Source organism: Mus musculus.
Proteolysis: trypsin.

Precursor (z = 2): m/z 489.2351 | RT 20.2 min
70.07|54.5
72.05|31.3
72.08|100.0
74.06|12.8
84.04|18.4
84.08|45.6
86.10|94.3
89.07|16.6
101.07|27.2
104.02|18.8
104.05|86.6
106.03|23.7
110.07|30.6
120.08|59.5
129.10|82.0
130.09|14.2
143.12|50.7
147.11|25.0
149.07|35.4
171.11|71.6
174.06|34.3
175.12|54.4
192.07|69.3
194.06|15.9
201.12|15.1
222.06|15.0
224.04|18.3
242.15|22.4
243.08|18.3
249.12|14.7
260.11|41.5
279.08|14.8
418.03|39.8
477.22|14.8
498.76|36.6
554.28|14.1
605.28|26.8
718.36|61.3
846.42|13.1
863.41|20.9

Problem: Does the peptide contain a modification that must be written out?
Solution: Yes. Modification(s): propionamide on C5.

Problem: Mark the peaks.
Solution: 175.12 y1+ +R, 477.22 y3+ +C(+71.04)Q, 605.28 y4+ +Q, 718.36 y5+ +L, 846.42 y6+ +Q, 260.11 b2+ +MQ, 243.08 b2-NH3+, 84.04 Imm-Q-NH3, 86.10 Imm-L/I, 101.07 Imm-Q, 104.05 Imm-M

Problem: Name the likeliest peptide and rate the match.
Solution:
* MQLQC(+71.04)QR - almost certain, 99%

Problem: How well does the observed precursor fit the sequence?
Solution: Error in ppm: -2.7 (calculated m/z 489.2364).